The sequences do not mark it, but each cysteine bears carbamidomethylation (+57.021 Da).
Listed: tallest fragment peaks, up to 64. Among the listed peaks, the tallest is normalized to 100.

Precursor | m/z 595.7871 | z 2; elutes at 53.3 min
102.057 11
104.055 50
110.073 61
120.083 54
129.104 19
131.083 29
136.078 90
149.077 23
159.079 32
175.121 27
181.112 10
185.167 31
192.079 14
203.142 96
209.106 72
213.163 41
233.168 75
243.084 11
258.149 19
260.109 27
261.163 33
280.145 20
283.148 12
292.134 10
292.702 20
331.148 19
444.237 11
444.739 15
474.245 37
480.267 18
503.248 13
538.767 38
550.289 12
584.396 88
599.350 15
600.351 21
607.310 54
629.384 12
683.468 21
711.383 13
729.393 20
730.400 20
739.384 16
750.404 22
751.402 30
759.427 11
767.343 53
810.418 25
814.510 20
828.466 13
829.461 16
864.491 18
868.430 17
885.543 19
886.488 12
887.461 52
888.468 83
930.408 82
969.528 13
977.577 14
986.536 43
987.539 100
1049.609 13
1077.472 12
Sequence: LFYCGPMFR
Assignment confidence: 0.99
Lower-ranked matches: none
Modified residues: only the fixed ones
Elemental formula: C56H79N13O12S2
Monoisotopic mass: 1189.5413 Da
Error: +15.4 ppm
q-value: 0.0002
Source protein: Histidine--tRNA ligase (hisS, A0A1D2L7L8)
Protein positions: 105-113
Neutral mass: 1189.560 Da
Residues the ladder does not order: P6-F8
What each peak is:
ion	m/z
imm(M)	104.055
imm(F)	120.083
imm(Y)	136.078
y1	175.121
a2	233.168
b2	261.163
y4	550.289
y5	607.310
y6	767.343
y7	930.408
y8	1077.472
Likely interfering peptide: MQALGYAYAMVPAIKR [z=3] - b2 260.109, b3 331.148, y5 584.396, y6 683.468, y7 814.510, y8 885.543

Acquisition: Recorded for this sample: material: bacterial cells; medium: meat simulation medium; time: exponential growth phase. The protein sample was treated with trypsin for digestion. Recorded with HCD fragmentation (instrument: Q Exactive HF-X).